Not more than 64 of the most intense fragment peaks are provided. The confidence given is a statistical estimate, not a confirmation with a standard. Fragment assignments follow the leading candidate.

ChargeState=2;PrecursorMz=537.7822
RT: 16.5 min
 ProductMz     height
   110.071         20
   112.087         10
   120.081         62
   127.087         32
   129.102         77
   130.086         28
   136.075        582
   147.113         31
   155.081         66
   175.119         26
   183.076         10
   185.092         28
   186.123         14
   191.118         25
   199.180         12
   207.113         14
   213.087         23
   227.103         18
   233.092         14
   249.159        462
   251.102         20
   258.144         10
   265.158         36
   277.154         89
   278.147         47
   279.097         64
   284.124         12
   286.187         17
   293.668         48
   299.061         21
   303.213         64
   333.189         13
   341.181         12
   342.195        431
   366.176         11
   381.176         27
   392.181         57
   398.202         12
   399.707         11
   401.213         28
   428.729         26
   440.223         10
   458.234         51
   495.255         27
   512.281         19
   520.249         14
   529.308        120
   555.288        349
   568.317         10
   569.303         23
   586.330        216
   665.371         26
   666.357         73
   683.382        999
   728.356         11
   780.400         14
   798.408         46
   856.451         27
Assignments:
147.11: y(1) +K
303.21: y(2) +R
529.31: y(4) +PE
265.16: y(4)^2+
586.33: y(5) +G
293.67: y(5)^2+
683.38: y(6) +P
342.20: y(6)^2+
798.41: y(7) +D
399.71: y(7)^2+
277.15: b(2) +LY
392.18: b(3) +D
129.10: y(1)-H2O
130.09: y(1)-NH3
286.19: y(2)-NH3
512.28: y(4)-NH3
568.32: y(5)-H2O
569.30: y(5)-NH3
665.37: y(6)-H2O
666.36: y(6)-NH3
333.19: y(6)-H2O^2+
780.40: y(7)-H2O
249.16: a(2)
127.09: int(PG-CO)
155.08: int(PG)
185.09: int(DP-CO)
213.09: int(DP)
227.10: int(PE)
251.10: int(YD-CO)
279.10: int(YD)
284.12: int(GPE)
381.18: int(PGPE)
440.22: int(GPER)
112.09: immonium R-NH3
136.08: immonium Y
Sequence: LYDPGPERK
Assignment confidence: almost certain
Alternative assignments: n/a
Modifications: none | Molecular formula: C48H75N13O15 | Calculated monoisotopic mass: 1073.5506 Da | Intensity explained: 82% | From protein: Beta-1,4 N-acetylgalactosaminyltransferase 2 (B4galnt2, Q09199) | Residues: 254-262 | Species: Mus musculus | Precursor neutral mass: 1073.550 Da

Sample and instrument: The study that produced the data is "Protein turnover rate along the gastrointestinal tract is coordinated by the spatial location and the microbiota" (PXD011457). The biological source of the sample is Mus musculus. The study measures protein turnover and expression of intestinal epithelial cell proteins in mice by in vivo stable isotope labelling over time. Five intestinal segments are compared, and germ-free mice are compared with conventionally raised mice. The sample: fraction: SAX fraction pH 11. Proteins were digested with trypsin. The experiment used HCD for fragmentation.